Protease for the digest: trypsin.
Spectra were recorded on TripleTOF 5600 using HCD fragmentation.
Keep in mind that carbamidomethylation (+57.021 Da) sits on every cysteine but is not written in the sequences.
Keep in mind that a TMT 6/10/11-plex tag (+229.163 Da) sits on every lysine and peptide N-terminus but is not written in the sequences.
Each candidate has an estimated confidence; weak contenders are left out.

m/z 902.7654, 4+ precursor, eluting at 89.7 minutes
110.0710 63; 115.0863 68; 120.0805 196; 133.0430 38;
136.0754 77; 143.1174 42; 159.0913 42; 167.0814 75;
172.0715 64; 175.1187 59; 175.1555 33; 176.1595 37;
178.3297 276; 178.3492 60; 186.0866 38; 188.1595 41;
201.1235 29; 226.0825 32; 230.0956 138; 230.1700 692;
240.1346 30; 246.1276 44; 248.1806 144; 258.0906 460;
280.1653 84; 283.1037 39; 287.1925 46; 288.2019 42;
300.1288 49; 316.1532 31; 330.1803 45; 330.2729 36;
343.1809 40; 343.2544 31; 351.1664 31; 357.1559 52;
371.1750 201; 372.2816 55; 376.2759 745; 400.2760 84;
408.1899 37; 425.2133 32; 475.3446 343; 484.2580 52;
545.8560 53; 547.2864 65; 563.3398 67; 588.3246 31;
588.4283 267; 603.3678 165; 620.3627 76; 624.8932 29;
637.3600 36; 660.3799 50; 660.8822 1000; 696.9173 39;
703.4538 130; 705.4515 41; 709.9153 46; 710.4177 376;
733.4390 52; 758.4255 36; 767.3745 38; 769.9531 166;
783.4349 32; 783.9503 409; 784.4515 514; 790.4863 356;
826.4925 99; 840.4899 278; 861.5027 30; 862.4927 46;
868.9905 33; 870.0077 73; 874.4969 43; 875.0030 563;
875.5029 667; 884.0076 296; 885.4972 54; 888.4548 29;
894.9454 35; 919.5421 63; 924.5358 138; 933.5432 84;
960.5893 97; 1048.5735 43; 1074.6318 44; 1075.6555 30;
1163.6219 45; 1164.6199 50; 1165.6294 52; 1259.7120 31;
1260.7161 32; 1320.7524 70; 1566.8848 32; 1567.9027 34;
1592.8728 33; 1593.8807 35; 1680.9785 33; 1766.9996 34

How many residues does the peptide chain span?
Its length is 27 residues.

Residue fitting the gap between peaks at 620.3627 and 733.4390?
Spacing 113.0763 -> leucine or isoleucine (L/I), residue mass 113.0841.

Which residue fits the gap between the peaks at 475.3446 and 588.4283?
The two peaks differ by 113.0837; this matches leucine or isoleucine (L/I), residue mass 113.0841.

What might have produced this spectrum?
GLYGIKDDVFLSVPCILGQNGISDLVK (very strong)

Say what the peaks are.
b8^2+	660.8822
y1	376.2759
whole tag	230.1700
b12-NH3^2+	875.5029
b12-H2O^2+	875.0030
b10^2+ iso1	784.4515
PC internal	258.0906
b10^2+	783.9503
b9^2+	710.4177
y5	790.4863
y2	475.3446
b12^2+	884.0076
b11^2+	840.4899
y3	588.4283
PCI internal	371.1750
F immonium	120.0805
b7^2+	603.3678
b13-H2O^2+	924.5358
PC-CO internal	230.0956
y4	703.4538
y7	960.5893
b2	400.2760
b13^2+	933.5432
Y immonium	136.0754
b4	620.3627
b8	1320.7524
b3	563.3398
NG internal	172.0715
a2	372.2816
b6^2+	545.8560
VPC internal	357.1559
b5	733.4390
PCIL internal	484.2580
GQN internal	300.1288
b1	287.1925
y8	1074.6318
a5	705.4515
GQ internal	186.0866
C(cam) immonium	133.0430
b12	1766.9996
y10 iso1	1260.7161
b10	1566.8848
y10	1259.7120
LS internal	201.1235

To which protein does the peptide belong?
L-lactate dehydrogenase A chain (LDHA, P00338), residues 279 to 305.

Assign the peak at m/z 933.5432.
Peak at m/z 933.5432, assigned b13^2+: the first 13 residues (GLYGIKDDVFLSV), charge 2+.

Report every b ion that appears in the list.
b1, b2, b3, b4, b5, b6, b7, b8, b9, b10, b11, b12 and b13.